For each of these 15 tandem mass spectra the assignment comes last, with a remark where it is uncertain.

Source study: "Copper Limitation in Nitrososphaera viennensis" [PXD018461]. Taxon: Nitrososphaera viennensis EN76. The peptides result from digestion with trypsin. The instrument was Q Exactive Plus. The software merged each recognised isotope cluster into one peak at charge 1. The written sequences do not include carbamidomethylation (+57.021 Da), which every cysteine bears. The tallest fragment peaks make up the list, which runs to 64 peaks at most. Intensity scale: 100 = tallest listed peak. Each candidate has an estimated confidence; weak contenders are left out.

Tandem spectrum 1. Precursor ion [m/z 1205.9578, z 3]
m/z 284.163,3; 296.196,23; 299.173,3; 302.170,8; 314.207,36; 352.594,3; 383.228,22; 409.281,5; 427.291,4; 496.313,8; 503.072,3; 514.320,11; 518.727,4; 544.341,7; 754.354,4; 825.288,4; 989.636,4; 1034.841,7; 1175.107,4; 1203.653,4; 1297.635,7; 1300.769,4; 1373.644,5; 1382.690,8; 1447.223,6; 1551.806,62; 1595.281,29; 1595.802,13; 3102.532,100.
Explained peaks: 296.20 b3-H2O, 299.17 int(ANL), 302.17 int(TLS), 314.21 b3, 409.28 b4-H2O, 427.29 b4, 496.31 b5-H2O, 514.32 b5, 544.34 y5, 1175.11 y21++, 1203.65 y10, 1595.28 y29++, 3102.53 y28
Best match: VLTLSPIEGLDEQEQAAGLGYLDKMREDVANLK
Chance of being right: 60%
Next best: something unlisted, probability 40%

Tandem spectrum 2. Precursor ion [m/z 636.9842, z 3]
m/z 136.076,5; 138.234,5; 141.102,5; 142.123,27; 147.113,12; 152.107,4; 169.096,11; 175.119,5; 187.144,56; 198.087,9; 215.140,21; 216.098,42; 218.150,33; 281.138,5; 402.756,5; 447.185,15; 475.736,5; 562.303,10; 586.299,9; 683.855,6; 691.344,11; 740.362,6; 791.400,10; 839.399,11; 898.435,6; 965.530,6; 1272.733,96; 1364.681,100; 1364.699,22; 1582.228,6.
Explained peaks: 136.08 Imm-Y, 141.10 int(PA-CO), 147.11 y1, 169.10 int(PA), 187.14 a2, 198.09 int(TN-H2O), 215.14 b2, 216.10 int(TN), 218.15 y2, 447.19 int(DPAY), 562.30 y6, 691.34 y7, 740.36 y14++, 839.40 y16-NH3++, 898.44 y17++, 1364.68 y13
Best match: ITNTDPAYDKVEGMGVAK
Chance of being right: 90%

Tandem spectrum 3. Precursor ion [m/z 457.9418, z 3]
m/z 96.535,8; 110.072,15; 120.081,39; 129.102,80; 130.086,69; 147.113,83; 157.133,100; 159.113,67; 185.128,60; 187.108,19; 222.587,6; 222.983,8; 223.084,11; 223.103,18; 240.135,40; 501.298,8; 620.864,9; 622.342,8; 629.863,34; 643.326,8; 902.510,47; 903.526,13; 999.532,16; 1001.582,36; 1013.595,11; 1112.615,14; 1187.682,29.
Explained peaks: 120.08 Imm-F, 129.10 y1-H2O, 130.09 y1-NH3, 147.11 y1, 157.13 a2, 159.11 int(SV-CO), 185.13 b2, 187.11 int(SV), 501.30 y9++, 620.86 y12-H2O++, 629.86 y12++, 902.51 y8, 1001.58 y9, 1112.62 b11, 1187.68 y11
Best match: IASVVGARPNFIK
Chance of being right: 99%

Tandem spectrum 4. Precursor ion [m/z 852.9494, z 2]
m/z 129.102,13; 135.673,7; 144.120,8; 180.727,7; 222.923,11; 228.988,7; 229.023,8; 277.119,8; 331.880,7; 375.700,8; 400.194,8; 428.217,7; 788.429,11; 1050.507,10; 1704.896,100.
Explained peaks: 129.10 y1-H2O, 788.43 y6, 1050.51 y8, 1704.90 p
Best match: KLQEGVFDELRNEK
Chance of being right: 60%
Next best: something unlisted, probability 40%

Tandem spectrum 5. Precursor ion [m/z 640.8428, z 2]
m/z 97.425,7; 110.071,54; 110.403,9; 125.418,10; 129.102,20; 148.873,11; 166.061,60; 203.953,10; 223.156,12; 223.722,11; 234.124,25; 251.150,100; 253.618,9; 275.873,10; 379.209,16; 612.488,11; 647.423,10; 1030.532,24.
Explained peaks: 110.07 Imm-H, 129.10 y1-H2O, 223.16 a2, 251.15 b2, 379.21 b4, 1030.53 y10
Best match: IHGAINPM[+15.9949]NLGK
Chance of being right: 60%
Next best: something unlisted, probability 40%

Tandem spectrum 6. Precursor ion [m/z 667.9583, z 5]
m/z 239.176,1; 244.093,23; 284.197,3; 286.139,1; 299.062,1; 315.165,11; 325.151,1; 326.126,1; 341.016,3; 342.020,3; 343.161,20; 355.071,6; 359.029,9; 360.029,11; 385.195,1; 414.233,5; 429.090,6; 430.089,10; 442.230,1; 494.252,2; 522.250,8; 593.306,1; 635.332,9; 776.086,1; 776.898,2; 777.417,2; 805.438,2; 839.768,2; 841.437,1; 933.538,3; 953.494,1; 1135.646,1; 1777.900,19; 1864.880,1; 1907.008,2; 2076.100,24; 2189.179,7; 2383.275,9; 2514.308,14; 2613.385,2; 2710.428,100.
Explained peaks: 244.09 int(DAG), 284.20 b3, 286.14 int(VDA), 326.13 int(MGH), 343.16 int(VDAG), 522.25 int(PVMGH), 593.31 y15+++, 635.33 int(PVMGHI), 776.09 y20+++, 776.90 y13++, 1777.90 y15, 2076.10 y18, 2189.18 y19, 2383.28 y21, 2514.31 y22, 2613.39 y23, 2710.43 y24
Best match: AIVDAGVPVMGHIGLKPQTSSLWEGYRLQGR
Chance of being right: 90%

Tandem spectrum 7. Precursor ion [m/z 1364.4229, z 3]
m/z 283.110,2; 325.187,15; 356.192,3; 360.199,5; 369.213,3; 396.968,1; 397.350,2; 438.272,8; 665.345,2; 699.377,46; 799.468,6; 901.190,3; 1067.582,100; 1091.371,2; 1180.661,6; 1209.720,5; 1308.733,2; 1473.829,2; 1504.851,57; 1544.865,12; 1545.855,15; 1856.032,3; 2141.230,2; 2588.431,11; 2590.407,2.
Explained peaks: 325.19 int(PVQ), 360.20 y4, 369.21 int(PTLG), 438.27 int(PVQI), 699.38 y7, 799.47 b7, 1067.58 y11, 1180.66 y12, 1209.72 b11, 1308.73 y13, 1473.83 b13, 1504.85 y15, 1544.87 b14, 1545.86 y30-H2O++
Best match: TIIDSLRPSILTYAPTLGIINNGYPVQIPGTIPEIGGAR
Chance of being right: 90%

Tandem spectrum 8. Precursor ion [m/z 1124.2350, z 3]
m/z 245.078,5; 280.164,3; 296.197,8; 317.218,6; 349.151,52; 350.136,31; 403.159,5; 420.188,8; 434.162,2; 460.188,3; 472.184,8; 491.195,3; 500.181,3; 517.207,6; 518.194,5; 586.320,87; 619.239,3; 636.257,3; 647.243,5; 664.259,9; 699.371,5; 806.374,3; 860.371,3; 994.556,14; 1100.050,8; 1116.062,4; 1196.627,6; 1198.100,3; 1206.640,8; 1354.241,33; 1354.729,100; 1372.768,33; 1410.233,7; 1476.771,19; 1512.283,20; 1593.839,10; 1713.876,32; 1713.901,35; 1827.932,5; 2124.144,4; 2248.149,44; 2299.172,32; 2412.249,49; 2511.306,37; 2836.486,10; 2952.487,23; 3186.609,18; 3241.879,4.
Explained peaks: 245.08 int(DE), 296.20 int(PVV), 317.22 y3, 349.15 b3, 350.14 int(YAD), 403.16 b4-NH3, 420.19 b4, 517.21 b5-H2O, 518.19 b5-NH3, 586.32 y6, 664.26 b6, 860.37 b8, 1206.64 y21++, 1354.24 y24++, 1372.77 y12, 1410.23 y25-NH3++, 1713.90 y15, 2299.17 y20, 2412.25 y21, 2511.31 y22, 2836.49 y25
Best match: GQYADEPVVLTEQNIPEDLRQNFKPGDAVK
Chance of being right: 90%

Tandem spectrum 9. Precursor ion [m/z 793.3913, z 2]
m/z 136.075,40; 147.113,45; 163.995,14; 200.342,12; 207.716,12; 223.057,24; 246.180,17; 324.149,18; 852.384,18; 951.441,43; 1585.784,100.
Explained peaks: 136.08 Imm-Y, 147.11 y1, 246.18 y2, 324.15 b2, 852.38 b6, 951.44 b7, 1585.78 p
Best match: WHNREEVPEYVK
Chance of being right: 90%

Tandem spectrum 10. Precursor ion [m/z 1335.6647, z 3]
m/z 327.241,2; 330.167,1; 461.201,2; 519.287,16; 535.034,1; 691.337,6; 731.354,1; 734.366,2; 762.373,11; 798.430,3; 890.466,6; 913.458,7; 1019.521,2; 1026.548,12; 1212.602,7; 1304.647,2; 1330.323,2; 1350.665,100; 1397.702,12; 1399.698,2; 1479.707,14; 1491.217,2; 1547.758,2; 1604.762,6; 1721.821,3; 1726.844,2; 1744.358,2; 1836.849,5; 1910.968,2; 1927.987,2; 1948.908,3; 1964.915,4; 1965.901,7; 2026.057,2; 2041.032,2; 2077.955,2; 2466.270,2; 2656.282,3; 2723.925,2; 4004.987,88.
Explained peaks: 330.17 int(LSE), 461.20 int(EPSF), 519.29 y5, 691.34 y7, 731.35 y14-H2O++, 734.37 b15-H2O++, 762.37 y8, 798.43 b8, 890.47 y9, 913.46 b9, 1019.52 y10, 1026.55 b10, 1212.60 b12, 1350.67 y13, 1479.71 y14, 1721.82 y16, 1836.85 y17, 1927.99 b19, 1964.92 y18, 2041.03 b20, 4004.99 p
Best match: ALGLEADKDIADSVSLSELIQDELEPSFEKAGDVASSR
Chance of being right: 90%

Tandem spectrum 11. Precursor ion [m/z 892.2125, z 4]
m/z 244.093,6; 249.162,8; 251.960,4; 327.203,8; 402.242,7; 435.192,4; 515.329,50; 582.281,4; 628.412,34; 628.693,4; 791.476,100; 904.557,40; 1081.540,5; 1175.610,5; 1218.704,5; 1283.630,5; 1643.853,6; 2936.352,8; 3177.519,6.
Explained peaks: 244.09 b2, 327.20 int(LVN), 402.24 y3, 515.33 y4, 582.28 b14+++, 628.41 y5, 791.48 y6, 904.56 y7, 1218.70 y10
Best match: NEYDFYRPFGKETPLVNGGYSNLLYLIQVR
Chance of being right: 90%

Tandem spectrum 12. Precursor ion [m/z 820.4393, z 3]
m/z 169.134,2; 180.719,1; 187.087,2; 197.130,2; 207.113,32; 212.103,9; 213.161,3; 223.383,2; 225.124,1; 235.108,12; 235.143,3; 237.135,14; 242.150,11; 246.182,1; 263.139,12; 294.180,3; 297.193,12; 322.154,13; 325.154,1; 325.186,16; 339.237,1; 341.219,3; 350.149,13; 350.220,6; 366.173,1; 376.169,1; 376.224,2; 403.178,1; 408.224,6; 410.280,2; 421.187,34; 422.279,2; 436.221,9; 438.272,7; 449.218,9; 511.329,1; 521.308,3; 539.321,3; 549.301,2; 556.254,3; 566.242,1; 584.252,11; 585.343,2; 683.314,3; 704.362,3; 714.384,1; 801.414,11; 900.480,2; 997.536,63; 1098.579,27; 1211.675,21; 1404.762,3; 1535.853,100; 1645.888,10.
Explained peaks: 169.13 int(PV-CO), 197.13 int(PV), 207.11 a2, 212.10 int(PGG), 213.16 int(VL), 235.11 b2, 235.14 int(YV-CO), 242.15 int(LQ), 263.14 int(YV), 294.18 y2, 322.15 int(WY-CO), 325.19 int(PGGI), 341.22 int(VLQ), 350.15 int(WY), 376.22 int(YVL), 403.18 b3-H2O, 421.19 b3, 422.28 y3, 438.27 int(VLQP), 449.22 int(WYV), 539.32 int(PGGILT), 556.25 a4, 566.24 b4-H2O, 584.25 b4, 585.34 y4, 683.31 b5, 704.36 int(PVSEYK), 714.38 y5, 801.41 y6, 900.48 y7, 997.54 y8, 1098.58 y9, 1211.68 y10, 1535.85 y14, 1645.89 y15-H2O
Best match: SFWYVLQPGGILTPVSEYKFK
Chance of being right: 99%

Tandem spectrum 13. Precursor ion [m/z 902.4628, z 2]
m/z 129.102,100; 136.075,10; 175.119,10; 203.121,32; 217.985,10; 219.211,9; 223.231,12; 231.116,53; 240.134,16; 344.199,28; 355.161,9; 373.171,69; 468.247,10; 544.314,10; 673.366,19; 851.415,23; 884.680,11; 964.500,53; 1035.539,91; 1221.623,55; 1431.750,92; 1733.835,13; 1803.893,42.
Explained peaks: 175.12 y1, 240.13 b2-H2O, 355.16 b3-H2O, 373.17 b3, 468.25 b8-H2O++, 544.31 y6, 851.42 y8, 964.50 y9, 1035.54 y10, 1221.62 y11, 1431.75 y13
Best match: EKDPLWAICFGAGALR
Chance of being right: 90%

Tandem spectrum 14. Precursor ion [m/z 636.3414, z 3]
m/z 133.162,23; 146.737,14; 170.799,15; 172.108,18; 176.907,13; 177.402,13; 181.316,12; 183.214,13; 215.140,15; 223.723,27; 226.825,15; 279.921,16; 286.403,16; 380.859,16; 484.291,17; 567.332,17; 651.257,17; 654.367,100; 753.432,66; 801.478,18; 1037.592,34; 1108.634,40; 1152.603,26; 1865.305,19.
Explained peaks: 172.11 a2, 567.33 y5, 654.37 y6, 753.43 y7, 1037.59 y11, 1108.63 y12
Best match: QAAEAAEKAGGGIVSGVHVR
Chance of being right: 90%

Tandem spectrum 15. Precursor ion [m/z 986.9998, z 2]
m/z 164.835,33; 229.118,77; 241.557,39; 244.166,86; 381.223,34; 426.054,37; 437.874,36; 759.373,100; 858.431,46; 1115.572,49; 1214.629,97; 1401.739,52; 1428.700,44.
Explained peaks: 229.12 b2, 244.17 y2, 381.22 y3, 759.37 b6, 858.43 b7, 1115.57 y9, 1214.63 y10
Best match: VETDKWVFIEGCKHPK
Chance of being right: 90%